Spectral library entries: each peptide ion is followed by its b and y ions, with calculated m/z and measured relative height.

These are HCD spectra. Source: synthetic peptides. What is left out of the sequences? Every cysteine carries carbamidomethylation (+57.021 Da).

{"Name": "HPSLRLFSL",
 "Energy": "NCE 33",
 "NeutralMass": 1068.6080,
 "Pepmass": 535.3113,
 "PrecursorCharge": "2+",
 "peakList": {"110.071": [787, "imm H"], "132.102": [42, "y1+"], "219.134": [60, "y2+"], "235.119": [343, "b2+"], "296.172": [9, "b5++"], "322.151": [3, "b3+"], "366.202": [4, "y3+"], "426.248": [12, "b7++"], "466.782": [227, "y8++"], "469.764": [128, "b8++"], "635.388": [24, "y5+"], "704.420": [22, "b6+"], "748.472": [68, "y6+"], "835.504": [332, "y7+"], "851.489": [7, "b7+"], "932.556": [999, "y8+"]}}

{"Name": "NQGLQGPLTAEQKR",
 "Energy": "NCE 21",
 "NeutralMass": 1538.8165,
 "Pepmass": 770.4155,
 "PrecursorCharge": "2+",
 "peakList": {"175.119": [127, "y1+"], "243.109": [365, "b2+"], "300.130": [410, "b3+"], "413.214": [455, "b4+"], "541.273": [425, "b5+"], "598.294": [85, "b6+"], "620.854": [82, "y11++"], "649.365": [680, "y12++"], "713.394": [295, "y13++"], "732.400": [136, "y6+"], "942.537": [399, "y8+"], "999.558": [999, "y9+"], "1127.617": [531, "y10+"], "1240.701": [86, "y11+"], "1297.722": [230, "y12+"], "1365.712": [106, "b13+"]}}

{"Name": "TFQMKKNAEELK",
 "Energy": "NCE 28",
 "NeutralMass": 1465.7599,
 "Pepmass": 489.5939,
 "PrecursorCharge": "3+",
 "peakList": {"147.113": [785, "y1+"], "249.123": [394, "b2+"], "260.197": [389, "y2+"], "377.182": [177, "b3+"], "480.280": [298, "y8++"], "518.282": [132, "y4+"], "545.800": [470, "y9++"], "609.829": [999, "y10++"], "660.834": [133, "b11++"], "683.363": [950, "y11++"], "703.362": [252, "y6+"]}}

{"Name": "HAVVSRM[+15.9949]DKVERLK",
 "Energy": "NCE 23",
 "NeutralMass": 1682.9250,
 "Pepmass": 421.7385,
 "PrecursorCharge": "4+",
 "peakList": {"147.113": [116, "y1+"], "209.103": [227, "b2+"], "308.172": [77, "b3+"], "322.708": [403, "y5++"], "325.690": [76, "b6++"], "347.515": [154, "b9+++"], "380.538": [199, "b10+++"], "386.756": [347, "y6++"], "456.721": [342, "b8++"], "459.594": [118, "y11+++"], "475.586": [132, "b12+++"], "492.617": [593, "y12+++"], "513.280": [98, "b13+++"], "516.296": [999, "y13+++"], "517.787": [127, "y8++"], "520.769": [447, "b9++"], "545.341": [433, "y4+"], "639.353": [85, "y10++"], "644.409": [217, "y5+"], "688.888": [63, "y11++"]}}

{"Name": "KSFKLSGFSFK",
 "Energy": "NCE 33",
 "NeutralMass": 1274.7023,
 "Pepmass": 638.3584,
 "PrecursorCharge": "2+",
 "peakList": {"147.113": [554, "y1+"], "216.134": [130, "b2+"], "294.181": [374, "y2+"], "363.203": [138, "b3+"], "381.213": [362, "y3+"], "457.261": [115, "y8++"], "491.298": [189, "b4+"], "528.282": [139, "y4+"], "530.795": [77, "y9++"], "574.311": [188, "y10++"], "585.303": [253, "y5+"], "604.382": [93, "b5+"], "672.335": [744, "y6+"], "691.414": [64, "b6+"], "748.435": [46, "b7+"], "785.419": [999, "y7+"], "895.504": [157, "b8+"], "913.514": [527, "y8+"], "982.536": [207, "b9+"], "1060.583": [468, "y9+"], "1129.604": [198, "b10+"], "1147.615": [718, "y10+"]}}

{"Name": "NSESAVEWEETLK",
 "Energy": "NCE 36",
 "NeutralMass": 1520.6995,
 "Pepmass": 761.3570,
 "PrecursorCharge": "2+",
 "peakList": {"147.113": [586, "y1+"], "202.082": [999, "b2+"], "260.197": [265, "y2+"], "331.125": [456, "b3+"], "361.245": [459, "y3+"], "490.287": [586, "y4+"], "619.330": [412, "y5+"], "805.409": [719, "y6+"], "934.452": [845, "y7+"], "1033.520": [398, "y8+"], "1104.557": [266, "y9+"], "1191.589": [367, "y10+"], "1320.632": [146, "y11+"]}}

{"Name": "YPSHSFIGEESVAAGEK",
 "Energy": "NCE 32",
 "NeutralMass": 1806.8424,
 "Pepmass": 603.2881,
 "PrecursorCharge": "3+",
 "peakList": {"147.113": [184, "y1+"], "243.111": [12, "b4++"], "261.123": [33, "b2+"], "276.155": [68, "y2+"], "286.627": [20, "b5++"], "287.663": [29, "y6++"], "333.177": [367, "y3+"], "360.161": [64, "b6++"], "404.214": [473, "y4+"], "416.703": [27, "b7++"], "445.214": [22, "b8++"], "475.251": [999, "y5+"], "485.214": [57, "b4+"], "509.735": [69, "b9++"], "572.246": [91, "b5+"], "574.320": [311, "y6+"], "617.772": [22, "b11++"], "661.352": [711, "y7+"], "667.307": [7, "b12++"], "719.315": [296, "b6+"], "730.854": [28, "y14++"], "774.370": [27, "y15++"], "790.394": [448, "y8+"], "822.897": [66, "y16++"], "832.399": [190, "b7+"], "889.420": [165, "b8+"], "919.437": [105, "y9+"], "976.458": [432, "y10+"], "1018.463": [150, "b9+"], "1089.542": [34, "y11+"], "1147.505": [53, "b10+"], "1234.537": [39, "b11+"], "1236.611": [19, "y12+"], "1323.643": [25, "y13+"]}}